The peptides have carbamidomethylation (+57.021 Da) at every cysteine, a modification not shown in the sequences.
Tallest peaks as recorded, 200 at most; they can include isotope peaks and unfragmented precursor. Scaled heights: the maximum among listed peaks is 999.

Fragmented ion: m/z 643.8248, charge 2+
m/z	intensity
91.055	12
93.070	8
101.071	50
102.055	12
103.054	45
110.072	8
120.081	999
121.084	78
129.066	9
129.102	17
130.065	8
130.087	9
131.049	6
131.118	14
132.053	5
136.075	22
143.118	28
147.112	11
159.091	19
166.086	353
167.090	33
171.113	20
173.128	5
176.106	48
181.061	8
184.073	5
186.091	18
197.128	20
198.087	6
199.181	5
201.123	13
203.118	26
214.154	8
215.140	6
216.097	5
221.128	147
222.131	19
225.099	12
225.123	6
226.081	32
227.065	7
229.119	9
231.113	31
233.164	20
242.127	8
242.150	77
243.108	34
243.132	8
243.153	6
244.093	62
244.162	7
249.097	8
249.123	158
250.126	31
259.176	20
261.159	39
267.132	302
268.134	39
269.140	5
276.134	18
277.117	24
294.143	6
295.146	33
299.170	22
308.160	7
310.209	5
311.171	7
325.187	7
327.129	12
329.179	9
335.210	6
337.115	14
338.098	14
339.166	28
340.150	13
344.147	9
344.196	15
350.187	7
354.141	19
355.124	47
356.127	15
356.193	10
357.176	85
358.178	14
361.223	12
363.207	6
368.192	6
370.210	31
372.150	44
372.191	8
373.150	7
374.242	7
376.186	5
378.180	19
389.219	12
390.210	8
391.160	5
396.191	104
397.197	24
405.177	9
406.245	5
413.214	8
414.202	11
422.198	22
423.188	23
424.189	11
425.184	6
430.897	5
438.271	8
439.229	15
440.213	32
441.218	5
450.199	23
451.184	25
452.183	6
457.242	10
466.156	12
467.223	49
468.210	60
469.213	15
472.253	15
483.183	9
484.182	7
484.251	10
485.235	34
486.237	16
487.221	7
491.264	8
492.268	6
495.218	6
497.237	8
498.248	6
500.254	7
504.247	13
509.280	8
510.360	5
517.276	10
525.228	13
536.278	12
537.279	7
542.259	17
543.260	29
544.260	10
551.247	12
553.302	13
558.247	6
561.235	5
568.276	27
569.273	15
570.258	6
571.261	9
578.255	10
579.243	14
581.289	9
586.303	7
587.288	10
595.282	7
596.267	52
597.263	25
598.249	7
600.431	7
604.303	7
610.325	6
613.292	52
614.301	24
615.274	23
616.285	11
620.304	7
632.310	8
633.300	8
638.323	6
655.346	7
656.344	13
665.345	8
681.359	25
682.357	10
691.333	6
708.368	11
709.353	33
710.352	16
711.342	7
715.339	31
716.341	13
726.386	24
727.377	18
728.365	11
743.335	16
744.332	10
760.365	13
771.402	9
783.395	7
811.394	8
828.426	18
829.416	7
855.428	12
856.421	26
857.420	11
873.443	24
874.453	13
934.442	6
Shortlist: {"AGLQNELFFTF": 0.99}
Chemical formula: C62H87N13O17
Intensity explained: 64%
Bonds covered: 9 of 10
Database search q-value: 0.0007
Measured neutral mass: 1285.635 Da
Fragment annotation: 101.071 [a2], 102.055 [E immonium], 120.081 [F immonium], 121.084 [F immonium M+1], 129.066 [b2], 143.118 [GL-CO internal], 166.086 [y1], 167.090 [y1 M+1], 171.113 [GL internal], 214.154 [a3], 215.140 [EL-CO internal], 216.097 [NE-CO internal], 225.123 [EL-H2O internal], 226.081 [NE-H2O internal], 233.164 [LF-CO internal], 242.150 [b3], 243.108 [QN internal], 243.132 [EL internal], 243.153 [b3 M+1], 244.093 [NE internal], 249.123 [y2-H2O], 250.126 [y2-H2O M+1], 261.159 [LF internal], 267.132 [y2], 268.134 [y2 M+1], 269.140 [y2 M+2], 295.146 [FF internal], 299.170 [GLQ internal], 339.166 [NEL-H2O internal], 354.141 [QNE-H2O internal], 356.193 [LQN internal], 357.176 [NEL internal], 358.178 [NEL internal M+1], 370.210 [b4], 372.150 [QNE internal], 373.150 [QNE internal M+1], 396.191 [y3-H2O], 397.197 [y3-H2O M+1], 413.214 [GLQN internal], 414.202 [y3], 467.223 [b5-NH3], 484.251 [b5], 485.235 [LQNE internal], 486.237 [LQNE internal M+1], 504.247 [NELF internal], 543.260 [y4-H2O], 544.260 [y4-H2O M+1], 595.282 [b6-H2O], 596.267 [b6-NH3], 613.292 [b6], 614.301 [b6 M+1], 656.344 [y5-H2O], 708.368 [b7-H2O], 709.353 [b7-NH3], 710.352 [b7-NH3 M+1], 726.386 [b7], 855.428 [b8-H2O], 856.421 [b8-NH3], 857.420 [b8-NH3 M+1], 873.443 [b8], 874.453 [b8 M+1]

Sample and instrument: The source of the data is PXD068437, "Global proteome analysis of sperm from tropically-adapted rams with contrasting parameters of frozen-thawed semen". Source species: Ovis aries. Proteolytic enzyme: trypsin. The mass spectrometer was Q Exactive Plus.